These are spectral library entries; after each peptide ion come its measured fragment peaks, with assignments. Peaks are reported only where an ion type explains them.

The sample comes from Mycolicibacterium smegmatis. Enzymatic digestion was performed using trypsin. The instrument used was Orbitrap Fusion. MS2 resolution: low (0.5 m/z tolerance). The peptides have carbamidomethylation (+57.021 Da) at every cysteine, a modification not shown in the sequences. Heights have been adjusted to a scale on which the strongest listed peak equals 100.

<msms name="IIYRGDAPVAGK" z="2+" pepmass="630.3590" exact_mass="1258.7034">
<mzs>129.18 135.98 147.19 186.18 199.19 204.14 227.20 275.19 443.82 471.28 517.35 586.32 621.68 718.44 719.28 789.45 790.47 853.55 869.49 985.60 986.58 1056.64 1057.72 1113.70 1114.66 1146.76</mzs>
<intensities>79.2 7.0 46.0 31.9 27.4 100.0 23.2 94.8 49.0 14.9 17.8 13.1 19.1 46.2 12.1 70.5 23.6 12.0 6.4 42.5 23.6 38.6 7.9 27.2 12.1 7.6</intensities>
<ion>"y1-H2O" "Y immonium" "y1" "y2-H2O" "a2" "y2" "b2" "y3" "b8 2+" "y5" "y10 2+" "b5-NH3" "parent-H2O 2+" "b6" "b6 M+1" "b7" "b7 M+1" "y9-NH3" "b8-NH3" "b9" "b9 M+1" "b10" "b10 M+1" "b11" "b11 M+1" "y11"</ion>
</msms>
Estimated probability: 0.99

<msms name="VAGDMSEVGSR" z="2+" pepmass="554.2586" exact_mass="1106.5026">
<mzs>143.11 171.08 175.14 228.19 244.11 262.15 319.13 343.17 401.25 418.31 419.31 545.40 547.31 634.37 635.43 765.39 766.33 880.46 933.44 937.44 938.45 991.49 1008.49 1009.50</mzs>
<intensities>51.6 35.4 9.4 5.4 17.2 3.3 15.0 5.8 5.3 30.3 3.7 3.4 17.2 40.0 10.9 44.1 12.4 10.3 8.0 100.0 20.9 2.9 44.1 13.4</intensities>
<ion>"a2" "b2" "y1" "b3" "y2-H2O" "y2" "y3" "b4" "y4-NH3" "y4" "y4 M+1" "parent-H2O 2+" "y5" "y6" "y6 M+1" "y7" "y7 M+1" "y8" "b10" "y9" "y9 M+1" "y10-NH3" "y10" "y10 M+1"</ion>
</msms>
Estimated probability: 0.99

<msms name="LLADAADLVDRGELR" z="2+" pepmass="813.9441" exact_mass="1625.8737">
<mzs>175.18 199.18 227.18 288.30 474.26 479.33 607.80 630.48 957.52 1339.69 1340.67 1383.75</mzs>
<intensities>64.3 42.8 28.6 100.0 28.1 90.3 49.6 33.5 11.5 20.9 12.4 14.1</intensities>
<ion>"y1" "a2" "b2" "y2" "y4" "y8 2+" "y11 2+" "y5" "y8" "b13" "b13 M+1" "y13-NH3"</ion>
</msms>
Estimated probability: 0.99